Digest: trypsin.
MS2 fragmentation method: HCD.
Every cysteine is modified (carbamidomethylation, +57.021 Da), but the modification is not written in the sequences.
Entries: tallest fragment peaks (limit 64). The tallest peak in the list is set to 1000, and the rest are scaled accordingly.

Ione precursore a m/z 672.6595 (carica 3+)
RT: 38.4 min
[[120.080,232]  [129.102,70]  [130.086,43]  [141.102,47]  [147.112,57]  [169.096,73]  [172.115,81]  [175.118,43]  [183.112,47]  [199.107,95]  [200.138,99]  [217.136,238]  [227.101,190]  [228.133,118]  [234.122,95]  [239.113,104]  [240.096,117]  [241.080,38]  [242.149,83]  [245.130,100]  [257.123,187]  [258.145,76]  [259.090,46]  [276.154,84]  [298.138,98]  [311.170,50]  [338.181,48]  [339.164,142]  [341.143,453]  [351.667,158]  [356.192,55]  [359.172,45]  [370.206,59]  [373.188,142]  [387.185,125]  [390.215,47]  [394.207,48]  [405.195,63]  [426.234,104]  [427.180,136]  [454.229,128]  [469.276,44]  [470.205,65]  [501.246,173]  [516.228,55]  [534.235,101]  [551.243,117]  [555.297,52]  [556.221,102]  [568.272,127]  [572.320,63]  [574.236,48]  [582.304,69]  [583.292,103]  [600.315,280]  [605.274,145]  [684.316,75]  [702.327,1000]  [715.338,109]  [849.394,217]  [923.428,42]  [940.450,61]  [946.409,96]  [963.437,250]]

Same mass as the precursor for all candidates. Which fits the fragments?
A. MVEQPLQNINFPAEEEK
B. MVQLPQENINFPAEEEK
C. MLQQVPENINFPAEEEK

Selected: C, MLQQVPENINFPAEEEK. The b and y ions that match come to 10 for A, 11 for B and 14 for C.

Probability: 0.99
Assigned peaks: {"y1": 147.112, "y2": 276.154, "y3": 405.195, "y4": 534.235, "y5": 605.274, "y6": 702.327, "y6^2": 351.667, "y7": 849.394, "y8": 963.437, "b2": 245.130, "b3": 373.188, "b4": 501.246, "b5": 600.315, "b8": 940.450, "y1-H2O": 129.102, "y1-NH3": 130.086, "y2-H2O": 258.145, "y3-H2O": 387.185, "y4-H2O": 516.228, "y6-H2O": 684.316, "y8-NH3": 946.409, "b5-H2O": 582.304, "b5-NH3": 583.292, "b8-NH3": 923.428, "a2": 217.136, "a5": 572.320, "internal PA-CO": 141.102, "internal PA": 169.096, "internal PE-CO": 199.107, "internal QV-CO": 200.138, "internal PE": 227.101, "internal QV": 228.133, "internal EE-H2O": 241.080, "internal LQ": 242.149, "internal QQ": 257.123, "internal EE": 259.090, "internal PAE": 298.138, "internal PEN": 341.143, "internal QQV": 356.192, "internal NFP": 359.172, "internal LQQ": 370.206, "internal PAEE": 427.180, "internal QVPE": 454.229, "internal LQQV": 469.276, "internal PAEEE": 556.221, "internal PENIN": 568.272, "internal PENINF": 715.338, "imm(F)": 120.080}